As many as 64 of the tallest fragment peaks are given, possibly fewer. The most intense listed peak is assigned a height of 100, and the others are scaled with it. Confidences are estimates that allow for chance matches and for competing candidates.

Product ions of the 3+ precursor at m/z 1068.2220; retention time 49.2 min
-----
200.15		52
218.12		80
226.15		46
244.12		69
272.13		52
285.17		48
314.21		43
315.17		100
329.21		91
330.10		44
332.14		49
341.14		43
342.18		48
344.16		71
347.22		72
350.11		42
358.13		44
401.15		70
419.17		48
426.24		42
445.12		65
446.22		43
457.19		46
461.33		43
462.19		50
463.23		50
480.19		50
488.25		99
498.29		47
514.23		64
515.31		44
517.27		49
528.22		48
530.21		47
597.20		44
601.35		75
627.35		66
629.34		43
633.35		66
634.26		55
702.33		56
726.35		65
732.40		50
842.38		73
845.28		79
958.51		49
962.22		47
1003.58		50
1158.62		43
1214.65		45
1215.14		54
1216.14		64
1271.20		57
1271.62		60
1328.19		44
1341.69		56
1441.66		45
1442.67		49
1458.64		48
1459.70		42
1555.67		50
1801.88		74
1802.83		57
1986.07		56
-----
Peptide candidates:
1) AKDFSLILDDVAITELSFSREYTAAVEAK, 0.99
Molecular formula: C144H228N34O48
Monoisotopic mass: 3201.6445 Da
Precursor mass error: -0.1 ppm
Explained intensity: 28%
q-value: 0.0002
Precursor neutral mass: 3201.644 Da
Peak annotations: 218.12: y2; 347.22: y3; 446.22: y4; 517.27: y5; 1458.64: y13; 1801.88: y16; 601.35: y16 3+; 1986.07: y18; 1214.65: y22 2+; 1271.20: y23 2+; 1328.19: y24 2+; 200.15: b2; 315.17: b3; 462.19: b4; 1003.58: b9; 1459.70: y13 13C; 1802.83: y16 13C

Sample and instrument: Sample from Homo sapiens. Digestion was done with trypsin. MS instrument: LTQ Orbitrap | fragmentation: HCD. Fragments were measured at unit resolution, so match them within 0.5 m/z.